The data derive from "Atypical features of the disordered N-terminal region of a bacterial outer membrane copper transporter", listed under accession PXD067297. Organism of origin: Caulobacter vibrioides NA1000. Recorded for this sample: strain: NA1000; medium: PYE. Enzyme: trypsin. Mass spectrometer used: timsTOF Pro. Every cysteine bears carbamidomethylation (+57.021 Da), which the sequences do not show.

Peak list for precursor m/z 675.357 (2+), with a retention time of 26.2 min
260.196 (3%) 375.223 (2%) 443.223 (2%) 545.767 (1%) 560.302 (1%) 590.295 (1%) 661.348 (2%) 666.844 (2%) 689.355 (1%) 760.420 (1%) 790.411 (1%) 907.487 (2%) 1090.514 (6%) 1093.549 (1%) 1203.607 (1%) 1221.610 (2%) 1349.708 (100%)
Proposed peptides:
* KGAADFVTNADIK 99%
Modified residues: none
Calculated mass: 1348.6987 Da
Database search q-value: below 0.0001
Protein match: Inositol-1-monophosphatase (suhB, Q9A3D5)
Observed mass: 1348.699 Da
Order not shown by the fragments: G2-A3, A4-D5, N9-A10
Annotated peaks:
- 260.196: y2
- 375.223: y3
- 560.302: y5
- 661.348: y6
- 760.420: y7
- 907.487: y8
- 1093.549: y10
- 1221.610: y12
- 443.223: b5
- 590.295: b6
- 689.355: b7
- 790.411: b8
- 1090.514: b11
- 545.767: b11^2
- 1203.607: b12
- 666.844: parent-NH3^2
- 1349.708: parent